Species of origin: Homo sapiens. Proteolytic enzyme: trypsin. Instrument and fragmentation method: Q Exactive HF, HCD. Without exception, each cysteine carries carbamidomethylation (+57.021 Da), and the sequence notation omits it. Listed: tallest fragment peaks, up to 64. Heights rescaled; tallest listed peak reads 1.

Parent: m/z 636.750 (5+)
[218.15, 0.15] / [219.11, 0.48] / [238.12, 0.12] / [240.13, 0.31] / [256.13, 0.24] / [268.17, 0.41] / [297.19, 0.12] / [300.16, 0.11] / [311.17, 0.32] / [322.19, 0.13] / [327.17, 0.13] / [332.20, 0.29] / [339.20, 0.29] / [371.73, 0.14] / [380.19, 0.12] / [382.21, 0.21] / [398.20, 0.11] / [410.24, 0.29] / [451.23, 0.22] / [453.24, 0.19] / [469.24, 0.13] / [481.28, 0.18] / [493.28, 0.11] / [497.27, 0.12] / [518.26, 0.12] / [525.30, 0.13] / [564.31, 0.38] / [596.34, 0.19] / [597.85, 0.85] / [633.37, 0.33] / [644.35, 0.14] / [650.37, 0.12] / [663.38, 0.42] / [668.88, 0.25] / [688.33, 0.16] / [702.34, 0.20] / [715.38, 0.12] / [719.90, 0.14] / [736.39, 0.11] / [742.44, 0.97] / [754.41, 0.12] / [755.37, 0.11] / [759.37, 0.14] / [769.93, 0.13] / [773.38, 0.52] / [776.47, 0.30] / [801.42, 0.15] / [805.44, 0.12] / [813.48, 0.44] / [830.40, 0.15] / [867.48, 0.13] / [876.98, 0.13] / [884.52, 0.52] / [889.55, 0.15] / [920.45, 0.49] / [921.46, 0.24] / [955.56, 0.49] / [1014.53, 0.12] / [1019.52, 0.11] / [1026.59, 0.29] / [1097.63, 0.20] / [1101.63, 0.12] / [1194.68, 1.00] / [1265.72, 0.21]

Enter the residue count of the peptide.
Length: 35 residues.

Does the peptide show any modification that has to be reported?
None to report.

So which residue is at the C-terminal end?
Lysine, K.

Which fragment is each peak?
y_2 +AK = 218.15, y_7 = 742.44, y_7++ = 371.73, y_8 +A = 813.48, y_9 +A = 884.52, y_10 +A = 955.56, y_11 +A = 1026.59, y_12 +A = 1097.63, y_13 +P = 1194.68, y_13++ = 597.85, y_14 +A = 1265.72, y_14++ = 633.37, y_15++ +A = 668.88, y_17++ +TT = 769.93, y_18++ +A = 805.44, b_2 +AF = 219.11, b_3 +L = 332.20, b_5 +AD = 518.26, b_7 +PS = 702.34, b_8 +A = 773.38, b_9 +F = 920.45, b_10 +V = 1019.52, b_8-H2O = 755.37, int PSA-H2O = 238.12, int AAP = 240.13, int PSA = 256.13, int APV = 268.17, int PAK = 297.19, int LAD = 300.16, int AAAP = 311.17, int AAPV = 339.20, int PAAAA = 382.21, int PVAAA = 410.24, int PAAAAA = 453.24, int PAKVEA = 596.34

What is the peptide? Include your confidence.
AFLADPSAFVAAAPVAAATTAAPAAAAAPAKVEAK - 99%

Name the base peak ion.
m/z 1194.68, ion y_13, the last 13 residues (PAAAAAPAKVEAK), charge 1+.

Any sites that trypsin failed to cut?
1 missed: after K31.

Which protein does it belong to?
Large ribosomal subunit protein uL10 (RPLP0, P05388), residues 267 to 301.